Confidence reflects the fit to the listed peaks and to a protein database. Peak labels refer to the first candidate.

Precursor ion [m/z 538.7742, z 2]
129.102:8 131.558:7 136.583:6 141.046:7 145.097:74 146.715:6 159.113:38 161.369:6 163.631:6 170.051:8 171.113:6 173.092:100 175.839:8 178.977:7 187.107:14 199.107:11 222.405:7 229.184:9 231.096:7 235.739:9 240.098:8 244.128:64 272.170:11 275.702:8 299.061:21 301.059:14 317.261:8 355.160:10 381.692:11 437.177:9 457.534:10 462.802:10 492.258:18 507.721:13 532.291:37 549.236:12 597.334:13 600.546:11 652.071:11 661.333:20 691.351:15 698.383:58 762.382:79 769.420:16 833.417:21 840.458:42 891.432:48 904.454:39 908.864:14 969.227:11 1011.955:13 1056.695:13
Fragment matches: a2 = 145.097, b2 = 173.092, internal TE = 231.096, b3 = 244.128, y2 = 272.170, y6++ = 381.692, y4 = 532.291, y5-CH4SO = 597.334, y5 = 661.333, y6-CH4SO = 698.383, y6 = 762.382, y7-CH4SO = 769.420, y7 = 833.417, y8-CH4SO = 840.458, y8 = 904.454
Peptide matches: {"TAAATEIM(ox)PR": "near certain, 99%"}
Modifications: oxidation on M8
Monoisotopic mass: 1075.5332 Da
Mass error: +0.6 ppm
Bond coverage: 6 of 9
Organism: Candidatus Thiodictyon
Precursor neutral mass: 1075.534 Da

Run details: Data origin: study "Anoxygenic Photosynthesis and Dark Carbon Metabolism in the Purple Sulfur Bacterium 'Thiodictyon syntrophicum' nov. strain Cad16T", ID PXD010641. The specimen is from Candidatus Thiodictyon syntrophicum str. Cad16. Digested with trypsin. Spectra were recorded on Q Exactive using HCD fragmentation.